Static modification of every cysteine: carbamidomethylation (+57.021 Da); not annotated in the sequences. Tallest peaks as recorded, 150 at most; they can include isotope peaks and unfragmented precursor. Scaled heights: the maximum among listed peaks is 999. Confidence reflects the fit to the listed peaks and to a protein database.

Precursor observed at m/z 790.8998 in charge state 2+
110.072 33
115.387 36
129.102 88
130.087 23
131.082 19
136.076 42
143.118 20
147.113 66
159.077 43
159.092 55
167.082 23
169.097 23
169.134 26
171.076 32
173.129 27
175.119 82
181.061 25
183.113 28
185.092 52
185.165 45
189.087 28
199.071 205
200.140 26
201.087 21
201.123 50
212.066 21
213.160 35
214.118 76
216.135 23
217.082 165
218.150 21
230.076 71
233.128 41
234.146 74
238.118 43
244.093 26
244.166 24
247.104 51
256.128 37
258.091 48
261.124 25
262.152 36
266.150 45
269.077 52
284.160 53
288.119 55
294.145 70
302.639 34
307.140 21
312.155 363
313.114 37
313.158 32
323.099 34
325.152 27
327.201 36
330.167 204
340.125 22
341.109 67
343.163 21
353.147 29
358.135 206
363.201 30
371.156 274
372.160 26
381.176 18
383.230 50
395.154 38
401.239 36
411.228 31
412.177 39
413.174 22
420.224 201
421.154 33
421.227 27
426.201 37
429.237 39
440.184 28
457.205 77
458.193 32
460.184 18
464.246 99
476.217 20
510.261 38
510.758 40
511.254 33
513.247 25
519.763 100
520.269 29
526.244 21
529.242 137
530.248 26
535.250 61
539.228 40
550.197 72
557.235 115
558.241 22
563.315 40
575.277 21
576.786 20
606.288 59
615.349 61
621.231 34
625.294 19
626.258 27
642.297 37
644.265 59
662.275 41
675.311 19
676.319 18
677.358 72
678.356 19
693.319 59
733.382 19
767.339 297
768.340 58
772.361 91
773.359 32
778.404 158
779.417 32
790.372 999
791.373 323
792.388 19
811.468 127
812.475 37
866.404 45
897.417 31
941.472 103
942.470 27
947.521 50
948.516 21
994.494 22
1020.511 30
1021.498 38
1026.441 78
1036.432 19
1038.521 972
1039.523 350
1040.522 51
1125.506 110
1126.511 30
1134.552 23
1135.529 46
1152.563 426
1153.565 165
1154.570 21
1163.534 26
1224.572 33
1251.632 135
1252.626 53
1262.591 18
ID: ESIVNPYTNVTTSR (high, 99%)
Modifications: none
Error: +0.5 ppm
Matched intensity: 43%
Backbone bonds with an ion: 12 of 13
Protein: Alpha actinin sarcomeric (EmuJ_000856100, A0A068Y8Y2)
Position in protein: 598-611
Taxon: Echinococcus multilocularis
Neutral mass: 1579.785 Da
Residues the ladder does not order: E1-S2
Labelled peaks: imm. Y = 136.08 | SI-CO internal = 173.13 | y1 = 175.12 | SI-H2O internal = 183.11 | IV-CO internal = 185.17 | a2 = 189.09 | b2-H2O = 199.07 | SI internal = 201.12 | IV internal = 213.16 | VN internal = 214.12 | b2 = 217.08 | PY-CO internal = 233.13 | PY internal = 261.12 | y2 = 262.15 | b3-H2O = 312.16 | b3-H2O M+1 = 313.16 | IVN internal = 327.20 | b3 = 330.17 | y3 = 363.20 | a4 = 401.24 | b4-H2O = 411.23 | b4 = 429.24 | y4 = 464.25 | NPYT internal = 476.22 | y9-H2O++ = 510.76 | y9++ = 519.76 | y9++ M+1 = 520.27 | y5 = 563.32 | y10++ = 576.79 | y6 = 677.36 | y6 M+1 = 678.36 | y7 = 778.40 | y8 = 941.47 | y8 M+1 = 942.47 | y9-H2O = 1020.51 | y9-NH3 = 1021.50 | y9 = 1038.52 | y9 M+1 = 1039.52 | y9 M+2 = 1040.52 | y10-H2O = 1134.55 | y10-NH3 = 1135.53 | y10 = 1152.56 | y10 M+1 = 1153.57 | y10 M+2 = 1154.57 | y11 = 1251.63 | y11 M+1 = 1252.63
Probably mixed in: DNQVVCVPCYEAK (2+, m/z 791.35): y1 = 147.11 | y2 = 218.15 | b2 = 230.08 | b3 = 358.14 | b4 = 457.21 | y6 = 767.34 | y7 = 866.40 | y8 = 1026.44 | y9 = 1125.51 | y10 = 1224.57

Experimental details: The sample material stems from Echinococcus multilocularis. Conditions of this sample: material: metacestode vesicle tissue; method: nanoLC C18, Q Exactive, data-dependent label-free. The protein sample was treated with trypsin for digestion. Spectra were acquired by HCD fragmentation.